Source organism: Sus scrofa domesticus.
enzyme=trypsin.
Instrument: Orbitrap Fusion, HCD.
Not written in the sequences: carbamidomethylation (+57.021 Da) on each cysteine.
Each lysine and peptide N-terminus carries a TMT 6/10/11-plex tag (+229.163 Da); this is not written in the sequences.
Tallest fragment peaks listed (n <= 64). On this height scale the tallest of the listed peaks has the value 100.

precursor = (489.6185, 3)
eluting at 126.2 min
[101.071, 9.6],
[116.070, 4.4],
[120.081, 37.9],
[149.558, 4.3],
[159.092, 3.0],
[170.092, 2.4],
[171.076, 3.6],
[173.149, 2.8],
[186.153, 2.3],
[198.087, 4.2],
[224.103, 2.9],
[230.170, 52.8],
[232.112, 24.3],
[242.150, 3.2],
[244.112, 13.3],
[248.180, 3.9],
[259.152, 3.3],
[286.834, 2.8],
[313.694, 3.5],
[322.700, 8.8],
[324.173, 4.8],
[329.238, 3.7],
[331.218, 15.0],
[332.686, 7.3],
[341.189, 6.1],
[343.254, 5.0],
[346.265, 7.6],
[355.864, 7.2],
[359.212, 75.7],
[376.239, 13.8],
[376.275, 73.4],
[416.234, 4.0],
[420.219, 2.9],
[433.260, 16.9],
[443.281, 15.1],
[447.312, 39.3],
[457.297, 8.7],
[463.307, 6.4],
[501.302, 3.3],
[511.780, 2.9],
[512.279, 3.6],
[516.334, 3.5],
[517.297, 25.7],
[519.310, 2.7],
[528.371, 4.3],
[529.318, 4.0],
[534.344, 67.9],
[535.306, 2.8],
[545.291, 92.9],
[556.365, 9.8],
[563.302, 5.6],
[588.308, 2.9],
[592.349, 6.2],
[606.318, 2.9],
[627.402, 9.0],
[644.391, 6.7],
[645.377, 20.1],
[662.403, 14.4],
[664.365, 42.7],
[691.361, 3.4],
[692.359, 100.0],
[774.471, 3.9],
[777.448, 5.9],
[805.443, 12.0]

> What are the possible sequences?
EWFLQSAK
Reliability: 0.99
Not ruled out: none in contention

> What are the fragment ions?
101.071 [Imm-Q]; 120.081 [Imm-F]; 159.092 [Imm-W]; 230.170 [tag ion]; 242.150 [internal LQ]; 322.700 [y4-H2O++]; 331.218 [a1]; 359.212 [b1]; 376.275 [y1]; 447.312 [y2]; 516.334 [y3-H2O]; 517.297 [a2]; 534.344 [y3]; 545.291 [b2]; 644.391 [y4-H2O]; 645.377 [y4-NH3]; 662.403 [y4]; 664.365 [a3]; 692.359 [b3]; 777.448 [a4]; 805.443 [b4]

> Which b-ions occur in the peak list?
b1, b2, b3 and b4.

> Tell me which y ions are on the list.
y1, y2, y3 and y4.

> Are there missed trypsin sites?
None were missed.

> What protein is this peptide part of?
Glucose-6-phosphate isomerase (GPI, P08059), residues 227 to 234 (not unique: other genes encoding it, 1).